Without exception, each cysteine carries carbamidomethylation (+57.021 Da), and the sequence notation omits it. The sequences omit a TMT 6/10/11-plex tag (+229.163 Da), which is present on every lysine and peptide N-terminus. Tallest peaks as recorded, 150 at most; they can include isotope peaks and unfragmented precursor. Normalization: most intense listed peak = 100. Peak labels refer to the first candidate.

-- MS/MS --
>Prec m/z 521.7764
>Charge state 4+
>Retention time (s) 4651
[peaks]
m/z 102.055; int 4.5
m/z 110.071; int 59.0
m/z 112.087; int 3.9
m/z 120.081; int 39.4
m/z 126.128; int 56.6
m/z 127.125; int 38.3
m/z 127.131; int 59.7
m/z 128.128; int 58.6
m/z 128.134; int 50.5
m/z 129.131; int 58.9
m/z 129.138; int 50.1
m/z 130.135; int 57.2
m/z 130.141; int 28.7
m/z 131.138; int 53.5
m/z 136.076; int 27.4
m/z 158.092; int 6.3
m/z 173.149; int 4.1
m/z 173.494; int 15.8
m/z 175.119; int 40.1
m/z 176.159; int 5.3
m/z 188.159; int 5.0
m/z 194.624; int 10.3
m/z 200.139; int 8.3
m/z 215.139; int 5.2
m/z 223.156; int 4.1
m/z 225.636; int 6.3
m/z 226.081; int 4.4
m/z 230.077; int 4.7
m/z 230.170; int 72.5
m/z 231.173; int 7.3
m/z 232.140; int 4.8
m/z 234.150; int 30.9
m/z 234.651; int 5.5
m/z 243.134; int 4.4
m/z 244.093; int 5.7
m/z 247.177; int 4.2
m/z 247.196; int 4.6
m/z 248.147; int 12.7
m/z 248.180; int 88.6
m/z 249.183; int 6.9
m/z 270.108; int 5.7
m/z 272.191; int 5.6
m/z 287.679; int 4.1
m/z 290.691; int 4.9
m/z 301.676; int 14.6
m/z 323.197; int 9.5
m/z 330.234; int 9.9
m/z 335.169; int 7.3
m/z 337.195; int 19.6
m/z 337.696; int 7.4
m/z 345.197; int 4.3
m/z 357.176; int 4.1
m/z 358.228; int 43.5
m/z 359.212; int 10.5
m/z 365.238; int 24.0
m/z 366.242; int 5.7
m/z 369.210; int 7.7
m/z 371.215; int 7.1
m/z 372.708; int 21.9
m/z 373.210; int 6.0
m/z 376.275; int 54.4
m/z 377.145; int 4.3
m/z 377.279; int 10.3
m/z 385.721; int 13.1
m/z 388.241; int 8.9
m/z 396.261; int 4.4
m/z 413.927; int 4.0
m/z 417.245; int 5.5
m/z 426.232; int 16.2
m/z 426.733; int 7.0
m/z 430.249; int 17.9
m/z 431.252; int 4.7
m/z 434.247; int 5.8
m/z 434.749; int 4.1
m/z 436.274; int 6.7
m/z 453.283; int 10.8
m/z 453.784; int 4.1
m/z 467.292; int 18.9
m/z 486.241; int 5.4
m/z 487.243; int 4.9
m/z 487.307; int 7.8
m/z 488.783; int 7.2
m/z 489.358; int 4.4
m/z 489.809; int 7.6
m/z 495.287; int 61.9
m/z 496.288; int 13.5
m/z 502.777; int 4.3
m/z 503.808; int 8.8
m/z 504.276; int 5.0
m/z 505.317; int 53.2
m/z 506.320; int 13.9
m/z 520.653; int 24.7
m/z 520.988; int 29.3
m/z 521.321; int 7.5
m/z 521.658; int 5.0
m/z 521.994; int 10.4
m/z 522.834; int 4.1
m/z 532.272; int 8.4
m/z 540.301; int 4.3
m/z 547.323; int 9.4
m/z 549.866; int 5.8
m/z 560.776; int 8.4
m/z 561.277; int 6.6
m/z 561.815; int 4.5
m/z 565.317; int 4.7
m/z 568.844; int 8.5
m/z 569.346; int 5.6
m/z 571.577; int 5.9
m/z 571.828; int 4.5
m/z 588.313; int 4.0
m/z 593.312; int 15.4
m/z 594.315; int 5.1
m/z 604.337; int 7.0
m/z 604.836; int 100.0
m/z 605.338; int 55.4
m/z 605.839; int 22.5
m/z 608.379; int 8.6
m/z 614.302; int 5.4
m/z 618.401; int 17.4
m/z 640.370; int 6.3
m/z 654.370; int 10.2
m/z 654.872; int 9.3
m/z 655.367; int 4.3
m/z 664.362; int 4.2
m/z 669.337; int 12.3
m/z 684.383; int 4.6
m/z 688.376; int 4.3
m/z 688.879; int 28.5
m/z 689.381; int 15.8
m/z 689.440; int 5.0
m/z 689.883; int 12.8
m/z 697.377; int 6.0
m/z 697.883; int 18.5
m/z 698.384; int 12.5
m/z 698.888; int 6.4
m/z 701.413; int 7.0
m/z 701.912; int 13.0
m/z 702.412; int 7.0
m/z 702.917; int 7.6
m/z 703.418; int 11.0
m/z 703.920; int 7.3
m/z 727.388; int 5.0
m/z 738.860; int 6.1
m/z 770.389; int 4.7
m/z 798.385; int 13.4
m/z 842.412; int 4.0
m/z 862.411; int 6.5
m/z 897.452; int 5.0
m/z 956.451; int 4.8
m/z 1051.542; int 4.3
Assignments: 175.119 = y1 +R, 388.241 = y3 +GR, 194.624 = y3^2+, 372.708 = y6^2+ +LQD, 560.776 = y9^2+ +FND, 738.860 = y12^2+ +ENL, 358.228 = b1 +Q, 495.287 = b2 +H, 248.147 = b2^2+, 369.210 = b4^2+ +IE, 426.232 = b5^2+ +N, 727.388 = b10^2+, 158.092 = y1-17, 371.215 = y3-17, 486.241 = y4-17, 243.134 = y4-18^2+, 614.302 = y5-17, 842.412 = y7-17, 956.451 = y8-17, 330.234 = a1, 467.292 = a2, 357.176 = internal IEN, 377.145 = internal FND, 102.055 = immonium E, 110.071 = immonium H, 112.087 = immonium R-17, 120.081 = immonium F, 230.170 = whole tag, 126.128 = reporter ion, 127.125 = reporter ion, 127.131 = reporter ion, 128.128 = reporter ion, 128.134 = reporter ion, 129.131 = reporter ion, 129.138 = reporter ion, 130.135 = reporter ion, 130.141 = reporter ion, 131.138 = reporter ion, 231.173 = whole tag isotope, 373.210 = y6^2+ isotope, 426.733 = b5^2+ isotope, 496.288 = b2 isotope, 561.277 = y9^2+ isotope
Peptide matches:
1. QHIENLFNDLQDGRR - confident, 99%
Modifications: only the fixed ones | Formula: C86[13C]4H143N28[15N]O28 | Monoisotopic mass: 2083.0762 Da | Precursor error: +0.1 ppm | Bonds covered: 10 of 14 | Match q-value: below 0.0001 | Observed mass: 2083.076 Da | Order not fixed by the main ion series: F7-D9, Q11-D12, G13-R14
Likely co-fragmented peptide: FYEEVHDLER (3+), giving 417.245 = y3, 532.272 = y4, 540.301 = b2, 798.385 = b4, 897.452 = b5

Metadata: The biological source of the sample is Sus scrofa domesticus. Enzyme: trypsin. Acquisition: HCD on Orbitrap Fusion.